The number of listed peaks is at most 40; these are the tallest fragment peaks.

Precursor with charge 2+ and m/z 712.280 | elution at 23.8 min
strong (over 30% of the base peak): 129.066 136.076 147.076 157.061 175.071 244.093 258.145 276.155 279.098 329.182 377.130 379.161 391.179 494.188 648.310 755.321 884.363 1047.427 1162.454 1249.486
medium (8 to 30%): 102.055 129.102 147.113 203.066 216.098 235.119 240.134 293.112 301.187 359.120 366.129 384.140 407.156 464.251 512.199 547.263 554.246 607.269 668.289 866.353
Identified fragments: 755.321: y6, 175.071: b2, 136.076: immonium Y, 884.363: y7, 147.076: a2, 1047.427: y8, 258.145: y2-H2O, 1249.486: y10, 157.061: b2-H2O, 279.098: internal DY, 276.155: y2, 1162.454: y9, 377.130: b4, 391.179: y3, 494.188: internal YESN, 244.093: b3-H2O, 102.055: immonium E, 668.289: y5, 554.246: y4, 293.112: internal YE, 359.120: b4-H2O, 366.129: internal SDY, 147.113: y1, 203.066: internal SD, 866.353: y7-H2O, 129.102: y1-H2O
Likeliest peptide: SSSDYESNYDEK
Assignment confidence: 99%
Modifications: none
Chemical formula: C58H82N14O28
Calculated mass: 1422.5423 Da
Share of listed intensity explained: 75%
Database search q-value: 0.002
Observed mass: 1422.545 Da
Order not shown by the fragments: none

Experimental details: Species: Caenorhabditis elegans. Experimental condition: material: whole worms; genotype: wild type; time: day 5 of adulthood; extract: diGly (K-ε-GG) peptide enrichment; treatment: vector RNAi (control). Peptides were produced with trypsin as the protease. Acquisition details: instrument Q Exactive HF, fragmentation HCD.